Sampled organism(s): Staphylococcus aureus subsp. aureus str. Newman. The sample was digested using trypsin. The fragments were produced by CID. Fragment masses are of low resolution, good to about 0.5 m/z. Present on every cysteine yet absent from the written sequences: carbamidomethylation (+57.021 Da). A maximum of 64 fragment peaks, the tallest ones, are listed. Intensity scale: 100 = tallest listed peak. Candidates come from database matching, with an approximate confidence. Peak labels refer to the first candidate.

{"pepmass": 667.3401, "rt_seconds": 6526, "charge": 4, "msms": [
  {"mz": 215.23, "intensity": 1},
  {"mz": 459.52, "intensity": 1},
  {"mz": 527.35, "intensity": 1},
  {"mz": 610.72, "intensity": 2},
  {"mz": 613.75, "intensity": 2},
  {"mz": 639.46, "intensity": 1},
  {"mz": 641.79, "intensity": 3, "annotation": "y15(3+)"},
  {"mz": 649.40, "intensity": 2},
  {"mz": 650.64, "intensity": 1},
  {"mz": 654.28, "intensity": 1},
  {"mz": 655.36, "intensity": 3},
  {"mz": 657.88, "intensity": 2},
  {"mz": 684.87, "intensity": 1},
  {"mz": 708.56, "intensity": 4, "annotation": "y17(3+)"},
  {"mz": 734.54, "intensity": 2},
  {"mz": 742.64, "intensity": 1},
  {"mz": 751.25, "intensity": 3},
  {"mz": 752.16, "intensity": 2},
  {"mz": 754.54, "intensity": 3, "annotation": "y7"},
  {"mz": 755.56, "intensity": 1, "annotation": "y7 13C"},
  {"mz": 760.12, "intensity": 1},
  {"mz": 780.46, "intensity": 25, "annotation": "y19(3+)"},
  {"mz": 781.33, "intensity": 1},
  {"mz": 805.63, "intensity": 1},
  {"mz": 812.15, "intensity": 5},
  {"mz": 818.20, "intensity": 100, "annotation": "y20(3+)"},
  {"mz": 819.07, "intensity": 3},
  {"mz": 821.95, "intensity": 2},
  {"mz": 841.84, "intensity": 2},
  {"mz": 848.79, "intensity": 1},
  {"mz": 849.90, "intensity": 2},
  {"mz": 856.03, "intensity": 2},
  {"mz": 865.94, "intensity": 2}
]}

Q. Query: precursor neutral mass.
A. That works out to 2665.331 Da: (m/z − 1.00728) × 4.

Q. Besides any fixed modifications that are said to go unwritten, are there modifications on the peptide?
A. Yes, the peptide bears a heavy SILAC label on R9, a heavy SILAC label on K14 and a heavy SILAC label on K22.

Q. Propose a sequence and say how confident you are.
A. {"TLLSEAEFR(+10.01)DYYDK(+8.01)YPGQFVAK(+8.01)": "confident, 99%"}